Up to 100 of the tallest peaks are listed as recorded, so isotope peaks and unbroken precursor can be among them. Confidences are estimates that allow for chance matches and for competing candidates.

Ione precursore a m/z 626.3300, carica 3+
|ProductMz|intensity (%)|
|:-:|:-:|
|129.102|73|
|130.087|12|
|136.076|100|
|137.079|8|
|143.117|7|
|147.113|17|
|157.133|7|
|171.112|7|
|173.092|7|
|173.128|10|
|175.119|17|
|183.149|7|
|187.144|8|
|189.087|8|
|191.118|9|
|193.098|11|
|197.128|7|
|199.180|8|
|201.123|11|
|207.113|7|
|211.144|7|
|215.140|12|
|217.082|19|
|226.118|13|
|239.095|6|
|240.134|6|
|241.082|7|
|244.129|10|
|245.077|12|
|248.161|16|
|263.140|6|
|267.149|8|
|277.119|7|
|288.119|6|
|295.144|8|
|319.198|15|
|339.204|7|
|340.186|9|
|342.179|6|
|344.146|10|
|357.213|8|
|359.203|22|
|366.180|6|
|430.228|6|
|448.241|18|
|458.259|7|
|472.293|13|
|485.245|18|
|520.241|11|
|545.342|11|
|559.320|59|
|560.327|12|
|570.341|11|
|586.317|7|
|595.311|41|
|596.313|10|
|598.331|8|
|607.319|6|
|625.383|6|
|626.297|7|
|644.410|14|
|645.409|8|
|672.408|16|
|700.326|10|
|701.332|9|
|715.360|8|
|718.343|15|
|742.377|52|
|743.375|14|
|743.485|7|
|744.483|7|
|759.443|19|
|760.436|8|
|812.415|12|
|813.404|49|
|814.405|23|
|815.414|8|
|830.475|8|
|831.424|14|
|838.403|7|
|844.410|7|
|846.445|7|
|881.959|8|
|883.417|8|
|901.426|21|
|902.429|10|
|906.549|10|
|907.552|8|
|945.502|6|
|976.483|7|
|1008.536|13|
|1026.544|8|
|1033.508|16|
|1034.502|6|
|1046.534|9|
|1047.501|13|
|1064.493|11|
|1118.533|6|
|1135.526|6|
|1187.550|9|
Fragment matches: 175.119 [y1+ +R] | 359.203 [y3+ +PS] | 472.293 [y4+ +L] | 559.320 [y5+ +S] | 672.408 [y6+ +L] | 759.443 [y7+ +S] | 830.475 [y8+ +A] | 945.502 [y9+ +D] | 1046.534 [y10+ +T] | 520.241 [b4+] | 718.343 [b6+ +PT] | 831.424 [b7+ +I] | 1047.501 [b9+ +TD] | 1118.533 [b10+ +A] | 342.179 [y3-NH3+] | 240.134 [b2-H2O+] | 700.326 [b6-H2O+] | 813.404 [b7-H2O+] | 1187.550 [b11-H2O+] | 288.119 [TDA internal] | 560.327 [y5+ iso1] | 701.332 [b6-H2O+ iso1] | 814.405 [b7-H2O+ iso1] | 815.414 [b7-H2O+ iso2]
Best hit: KEFDPTITDASLSLPSR
Estimated confidence: 0.99
Modified residues: none | Elemental formula: C82H133N21O29 | Calculated mass: 1875.9578 Da | Intensity explained: 28% | From protein: Caldesmon (CALD1, Q05682) | Observed mass: 1875.968 Da | Order not fixed by the main ion series: K1-D4, P5-T6, P15-S16

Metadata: The sample analysed here came from Homo sapiens. How were the ions fragmented? By HCD.